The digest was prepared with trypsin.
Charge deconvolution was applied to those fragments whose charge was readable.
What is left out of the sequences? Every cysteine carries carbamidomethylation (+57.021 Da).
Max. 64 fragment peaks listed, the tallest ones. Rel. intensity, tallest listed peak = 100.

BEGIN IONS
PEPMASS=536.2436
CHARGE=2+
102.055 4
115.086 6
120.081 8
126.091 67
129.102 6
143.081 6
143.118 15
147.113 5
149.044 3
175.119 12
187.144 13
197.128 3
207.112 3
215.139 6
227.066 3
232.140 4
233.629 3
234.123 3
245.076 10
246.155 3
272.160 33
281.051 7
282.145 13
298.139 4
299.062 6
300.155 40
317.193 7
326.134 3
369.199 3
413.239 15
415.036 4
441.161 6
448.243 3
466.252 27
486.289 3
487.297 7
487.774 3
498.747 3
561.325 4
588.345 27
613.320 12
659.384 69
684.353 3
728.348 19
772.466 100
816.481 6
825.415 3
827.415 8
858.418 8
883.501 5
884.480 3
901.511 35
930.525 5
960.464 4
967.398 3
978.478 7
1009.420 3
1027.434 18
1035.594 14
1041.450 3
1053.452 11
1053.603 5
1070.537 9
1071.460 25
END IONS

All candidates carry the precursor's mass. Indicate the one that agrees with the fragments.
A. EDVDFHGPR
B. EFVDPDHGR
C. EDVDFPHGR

C

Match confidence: probable
Ion assignments: 175.119 -> y1 | 232.140 -> y2 | 369.199 -> y3 | 466.252 -> y4 | 233.629 -> y4 2+ | 613.320 -> y5 | 728.348 -> y6 | 827.415 -> y7 | 245.076 -> b2 | 448.243 -> y4-H2O | 227.066 -> b2-H2O | 326.134 -> b3-H2O | 441.161 -> b4-H2O | 102.055 -> a1 | 120.081 -> F immonium